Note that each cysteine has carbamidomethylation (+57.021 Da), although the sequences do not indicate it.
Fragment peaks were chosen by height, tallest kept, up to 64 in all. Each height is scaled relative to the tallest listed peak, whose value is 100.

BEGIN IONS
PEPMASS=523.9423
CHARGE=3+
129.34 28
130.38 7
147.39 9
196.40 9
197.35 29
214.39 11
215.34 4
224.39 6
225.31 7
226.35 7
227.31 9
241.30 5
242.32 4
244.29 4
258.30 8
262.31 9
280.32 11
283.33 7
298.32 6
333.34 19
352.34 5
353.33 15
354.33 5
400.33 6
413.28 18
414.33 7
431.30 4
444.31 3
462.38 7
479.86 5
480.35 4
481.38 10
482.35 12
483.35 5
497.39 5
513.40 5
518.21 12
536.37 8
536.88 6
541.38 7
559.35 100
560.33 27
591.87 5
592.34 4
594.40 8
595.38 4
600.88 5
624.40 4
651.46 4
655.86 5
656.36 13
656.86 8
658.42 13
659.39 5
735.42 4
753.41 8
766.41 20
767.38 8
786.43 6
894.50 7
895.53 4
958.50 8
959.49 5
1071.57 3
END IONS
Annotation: y1 +K at 147.39; y2 +D at 262.31; y3 +A at 333.34; y4 +E at 462.38; y5 +P at 559.35; y5++ at 280.32; y6 +V at 658.42; y7 +K at 786.43; y9 +GD at 958.50; y9++ at 479.86; y10 +L at 1071.57; y10++ at 536.37; y11++ +E at 600.88; y1-H2O at 129.34; y2-H2O at 244.29; y4-H2O at 444.31; y5-H2O at 541.38; b2-NH3 at 225.31; b3-NH3 at 353.33; b4-NH3 at 482.35; b5-H2O at 594.40; b6-H2O at 651.46; b7-H2O at 766.41; a2 at 214.39; b4-H2O or y13+++ at 481.38; prec-H2O+++ at 518.21; b4-NH3 M+1 at 483.35; y5 M+1 at 560.33; y6 M+1 at 659.39; b7-H2O M+1 at 767.38; y9 M+1 at 959.49
Assignment: QIQELGDKVPEADK
ID confidence: 99%
Competing matches: none close
Molecular formula: C67H112N18O25 | Theoretical neutral mass: 1568.8046 Da | Precursor mass error: +0.3 ppm | Matched intensity: 63% | Cleavages seen: 10 of 13 | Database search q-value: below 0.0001 | Observed mass: 1568.805 Da | Order taken from the database: Q1-Q3, G6-D7

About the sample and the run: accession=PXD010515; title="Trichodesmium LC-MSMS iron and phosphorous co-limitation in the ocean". Sample organism: Trichodesmium erythraeum IMS101. Conditions of this sample: strain: IMS101. Digested with trypsin. Tandem mass spectra were obtained on Orbitrap Fusion. Low-resolution MS/MS; allow 0.5 m/z on fragment masses.